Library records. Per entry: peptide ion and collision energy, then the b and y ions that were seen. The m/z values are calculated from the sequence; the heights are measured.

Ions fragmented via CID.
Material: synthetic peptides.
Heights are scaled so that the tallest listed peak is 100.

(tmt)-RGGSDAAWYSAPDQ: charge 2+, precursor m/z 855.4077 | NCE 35
359.1561 13 y3
386.2713 1 b1
422.7274 1 b7++
430.1932 3 y4
500.3142 1 b3
515.7670 6 b8++
517.2253 1 y5
597.2987 10 b9++
640.8147 17 b10++
676.3333 22 b11++
680.2886 3 y6
702.3732 37 b5
724.8596 2 b12++
773.4103 7 b6
782.3731 100 b13++
844.4474 5 b7
1008.4421 2 y9
1030.5267 15 b8
1193.5901 11 b9
1280.6221 6 b10
1324.5441 3 y13
1351.6592 26 b11

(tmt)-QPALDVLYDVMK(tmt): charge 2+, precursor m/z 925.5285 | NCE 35
358.2288 43 b1
376.2757 14 y1
455.2816 3 b2
507.3162 15 y2
526.3187 9 b3
606.3846 50 y3
639.4027 11 b4
721.4116 17 y4
746.9178 5 y11++
754.4297 51 b5
853.4981 17 b6
884.4749 21 y5
966.5822 15 b7
997.5590 18 y6
1096.6274 43 y7
1129.6455 8 b8
1211.6543 17 y8
1244.6724 36 b9
1324.7384 8 y9
1343.7408 10 b10
1395.7755 4 y10
1474.7814 10 b11
1492.8282 100 y11

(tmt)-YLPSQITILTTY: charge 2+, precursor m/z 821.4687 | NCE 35
384.1765 15 y3
497.2606 38 y4
506.3176 15 b2
711.3923 8 y6
931.5450 23 b6
1032.5928 15 b7
1136.6198 8 y10
1145.6768 100 b8
1258.7609 54 b9
1359.8085 8 b10

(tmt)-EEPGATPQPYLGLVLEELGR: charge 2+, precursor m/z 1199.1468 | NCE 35
359.2128 7 b1
474.2671 5 y4
488.2554 33 b2
585.3082 3 b3
603.3097 3 y5
642.3297 10 b4
713.3668 21 b5
716.3937 9 y6
792.4432 2 y14++
814.4144 29 b6
815.4622 10 y7
911.4672 1 b7
928.5462 6 y8
955.5227 8 y18++
985.5677 19 y9
1020.0440 1 y19++
1039.5258 23 b8
1098.6517 11 y10
1261.7151 4 y11
1299.6418 5 b10
1358.7678 57 y12
1412.7260 7 b11
1469.7474 5 b12
1486.8264 4 y13
1582.8314 5 b13
1583.8792 100 y14
1681.8999 5 b14
1684.9269 21 y15
1755.9640 4 y16
1794.9839 2 b15
1812.9855 4 y17
1910.0382 52 y18
1924.0265 4 b16

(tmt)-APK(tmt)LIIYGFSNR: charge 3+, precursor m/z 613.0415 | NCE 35
175.1190 2 y1
188.6006 2 y3++
301.2073 26 b1
376.1939 3 y3
378.2626 14 b3++
434.8047 46 b4++
491.3467 98 b5++
523.2623 5 y4
547.8887 86 b6++
580.2838 20 y5
629.4204 23 b7++
657.9311 31 b8++
720.4323 1 y10++
731.4653 23 b9++
743.3471 36 y6
768.9586 100 y11++
774.9813 12 b10++
832.0028 22 b11++
856.4312 42 y7
868.6021 1 b4
969.5153 11 y8
981.6861 2 b5
1082.5994 5 y9
1094.7701 2 b6

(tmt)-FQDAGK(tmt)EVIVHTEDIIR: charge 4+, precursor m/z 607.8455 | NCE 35
175.1190 2 y1
288.2030 1 y2
365.8767 1 y9+++
377.2386 2 b1
401.2871 21 y3
442.2352 24 y7++
491.7694 7 y8++
505.2972 2 b2
516.3140 9 y4
548.3115 4 y9++
553.3240 13 b6++
560.9997 2 y12+++
561.6592 27 b11+++
580.0069 12 y13+++
595.3417 17 b12+++
597.8457 51 y10++
617.8452 52 b7++
620.3242 42 b3
638.3560 5 b13+++
645.3566 18 y5
662.3670 1 y11++
667.3795 34 b8++
676.6982 42 b14+++
684.7144 2 y16+++
691.3613 4 b4
714.3929 13 b15+++
723.9215 92 b9++
746.4043 58 y6
748.3827 3 b5
752.0876 15 b16+++
773.4557 100 b10++
840.9959 7 y12++
841.9852 5 b11++
883.4632 24 y7
982.5316 8 y8
1095.6157 4 y9

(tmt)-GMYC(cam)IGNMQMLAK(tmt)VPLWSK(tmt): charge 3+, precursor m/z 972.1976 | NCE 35
376.2757 8 y1
418.2321 3 b2
463.3078 9 y2
581.2955 4 b3
649.3871 13 y3
658.4288 9 y7++
693.9473 7 y8++
741.3261 11 b4
750.4893 7 y9++
762.4711 3 y4
816.0096 6 y10++
854.4102 10 b5
859.5239 100 y5
880.0389 5 y11++
911.4316 4 b6
945.5591 9 y12++
958.5923 13 y6
979.0002 53 b13++
1002.5806 3 y13++
1025.4746 7 b7
1028.5344 93 b14++
1031.0913 11 y14++
1077.0608 1 b15++
1087.6333 6 y15++
1133.6029 11 b16++
1156.5150 5 b8
1167.6487 5 y16++
1226.6426 6 b17++
1249.1803 5 y17++
1270.1586 3 b18++
1284.5736 5 b9
1314.7006 1 y18++
1315.8502 8 y7
1386.8873 6 y8
1415.6141 3 b10
1499.9714 2 y9
1528.6982 4 b11
1599.7354 4 b12